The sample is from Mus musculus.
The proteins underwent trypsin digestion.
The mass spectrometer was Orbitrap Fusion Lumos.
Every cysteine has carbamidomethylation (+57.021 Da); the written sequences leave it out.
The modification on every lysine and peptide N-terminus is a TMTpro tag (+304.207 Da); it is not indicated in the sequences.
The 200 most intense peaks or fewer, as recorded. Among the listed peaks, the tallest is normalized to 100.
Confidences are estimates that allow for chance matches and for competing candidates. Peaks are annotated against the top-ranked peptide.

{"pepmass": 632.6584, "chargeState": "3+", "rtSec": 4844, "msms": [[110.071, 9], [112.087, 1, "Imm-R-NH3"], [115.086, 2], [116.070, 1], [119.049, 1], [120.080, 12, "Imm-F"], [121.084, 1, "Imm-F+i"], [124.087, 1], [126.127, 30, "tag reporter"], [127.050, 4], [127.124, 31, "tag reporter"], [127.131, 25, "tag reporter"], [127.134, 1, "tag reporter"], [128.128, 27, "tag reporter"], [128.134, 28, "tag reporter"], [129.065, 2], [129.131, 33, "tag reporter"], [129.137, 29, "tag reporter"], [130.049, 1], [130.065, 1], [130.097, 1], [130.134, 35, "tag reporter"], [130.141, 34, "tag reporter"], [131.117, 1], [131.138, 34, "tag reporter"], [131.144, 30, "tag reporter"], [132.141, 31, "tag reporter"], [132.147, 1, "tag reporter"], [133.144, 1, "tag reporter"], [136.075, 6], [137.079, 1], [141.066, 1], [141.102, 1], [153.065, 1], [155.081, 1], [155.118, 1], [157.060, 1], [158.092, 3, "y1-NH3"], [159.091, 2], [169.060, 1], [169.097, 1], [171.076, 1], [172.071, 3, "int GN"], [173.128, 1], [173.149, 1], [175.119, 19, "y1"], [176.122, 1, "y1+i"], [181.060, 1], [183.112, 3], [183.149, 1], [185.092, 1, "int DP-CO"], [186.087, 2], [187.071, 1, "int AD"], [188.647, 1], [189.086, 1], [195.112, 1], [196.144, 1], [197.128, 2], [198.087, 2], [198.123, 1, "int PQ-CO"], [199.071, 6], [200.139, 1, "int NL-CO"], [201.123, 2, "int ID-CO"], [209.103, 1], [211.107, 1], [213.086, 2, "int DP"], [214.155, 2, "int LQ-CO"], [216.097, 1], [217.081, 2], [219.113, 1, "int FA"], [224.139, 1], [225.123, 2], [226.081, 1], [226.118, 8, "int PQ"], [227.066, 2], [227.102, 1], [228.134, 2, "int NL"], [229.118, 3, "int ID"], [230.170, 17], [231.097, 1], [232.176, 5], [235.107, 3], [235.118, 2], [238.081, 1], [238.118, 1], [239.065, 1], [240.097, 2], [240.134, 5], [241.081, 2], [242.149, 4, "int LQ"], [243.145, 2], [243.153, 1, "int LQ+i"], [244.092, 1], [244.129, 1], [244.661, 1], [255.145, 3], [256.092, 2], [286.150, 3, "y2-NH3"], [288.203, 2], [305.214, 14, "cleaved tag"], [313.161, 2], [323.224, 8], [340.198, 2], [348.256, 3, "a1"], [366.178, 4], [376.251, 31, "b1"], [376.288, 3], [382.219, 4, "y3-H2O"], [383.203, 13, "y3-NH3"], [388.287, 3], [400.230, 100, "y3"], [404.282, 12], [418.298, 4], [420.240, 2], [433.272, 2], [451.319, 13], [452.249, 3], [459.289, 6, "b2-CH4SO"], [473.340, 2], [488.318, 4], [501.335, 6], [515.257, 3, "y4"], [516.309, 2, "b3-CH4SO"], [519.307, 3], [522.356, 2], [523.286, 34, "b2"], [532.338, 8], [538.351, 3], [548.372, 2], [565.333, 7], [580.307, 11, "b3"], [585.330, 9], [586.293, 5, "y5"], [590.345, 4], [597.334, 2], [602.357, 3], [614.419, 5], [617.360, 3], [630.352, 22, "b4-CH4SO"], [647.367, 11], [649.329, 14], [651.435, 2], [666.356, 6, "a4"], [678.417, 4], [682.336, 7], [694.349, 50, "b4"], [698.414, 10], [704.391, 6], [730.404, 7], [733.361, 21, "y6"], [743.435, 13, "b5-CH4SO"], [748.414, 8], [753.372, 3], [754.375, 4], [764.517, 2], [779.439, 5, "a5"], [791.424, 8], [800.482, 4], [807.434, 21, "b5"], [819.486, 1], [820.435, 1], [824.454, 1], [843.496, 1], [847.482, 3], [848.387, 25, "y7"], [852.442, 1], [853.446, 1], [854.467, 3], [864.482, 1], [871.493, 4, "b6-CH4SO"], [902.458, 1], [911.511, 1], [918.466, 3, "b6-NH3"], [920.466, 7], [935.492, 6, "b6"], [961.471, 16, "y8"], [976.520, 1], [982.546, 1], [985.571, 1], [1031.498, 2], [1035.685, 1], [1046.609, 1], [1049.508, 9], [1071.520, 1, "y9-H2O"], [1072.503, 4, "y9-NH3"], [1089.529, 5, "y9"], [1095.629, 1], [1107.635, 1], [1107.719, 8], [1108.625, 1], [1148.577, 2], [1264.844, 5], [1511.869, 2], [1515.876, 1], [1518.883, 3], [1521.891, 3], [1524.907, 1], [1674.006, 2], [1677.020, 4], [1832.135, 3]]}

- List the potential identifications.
  AM[+15.9949]GNLQIDFADPQR
Confidence: high
Runners-up: none
Likely also present: VQDTVEESSESILR/3 at m/z 632.67, with y2 288.203, y4 488.318, b2 532.338, y5 617.360, b3 647.367, y6 704.391, b4 748.414, y7 791.424, b5 847.482, y8 920.466, b6 976.520, y9 1049.508, y10 1148.577